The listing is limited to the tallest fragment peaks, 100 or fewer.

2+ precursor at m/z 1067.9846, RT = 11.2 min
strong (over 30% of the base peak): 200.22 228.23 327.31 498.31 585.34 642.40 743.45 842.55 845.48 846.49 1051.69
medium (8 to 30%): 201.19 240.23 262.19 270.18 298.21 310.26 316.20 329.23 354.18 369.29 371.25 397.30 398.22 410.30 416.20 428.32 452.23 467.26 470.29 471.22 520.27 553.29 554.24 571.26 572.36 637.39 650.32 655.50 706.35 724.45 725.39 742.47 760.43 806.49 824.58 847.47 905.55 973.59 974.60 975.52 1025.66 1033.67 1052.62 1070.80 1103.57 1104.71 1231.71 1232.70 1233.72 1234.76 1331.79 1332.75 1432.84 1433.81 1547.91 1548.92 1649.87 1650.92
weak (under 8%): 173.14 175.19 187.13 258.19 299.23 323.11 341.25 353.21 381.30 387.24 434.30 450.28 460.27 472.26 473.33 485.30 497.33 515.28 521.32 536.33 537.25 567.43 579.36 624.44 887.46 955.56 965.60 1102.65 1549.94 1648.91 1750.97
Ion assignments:
175.19 → y1
187.13 → b2
262.19 → y2
298.21 → b3-H2O
316.20 → b3
369.29 → b4-H2O
387.24 → b4
460.27 → a5
470.29 → b5-H2O
520.27 → y4
571.26 → b6-H2O
824.58 → y14++
845.48 → y7
955.56 → y8-H2O
973.59 → y8
1102.65 → y9
1231.71 → y10
Best match: EGEATTDTVEEKPVEEESR
Assignment confidence: 99%
Monoisotopic mass: 2133.9550 Da; Error: -0.1 ppm; Share of listed intensity explained: 14%; From protein: Plasminogen activator inhibitor 1 RNA-binding protein isoform X1 (409410, A0A7M7R632); Organism: Apis mellifera; Measured neutral mass: 2133.955 Da; Order not fixed by the main ion series: E1-G2, T6-V9, P13-E15

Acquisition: This sample is of Apis mellifera origin. Sample conditions: material: hemocytes; extract: cell-surface tryptic shaving peptides. Enzyme used for proteolysis: trypsin. Tandem mass spectra were obtained on Orbitrap Exploris 240 by means of HCD fragmentation. Fragment tolerance: 0.5 m/z.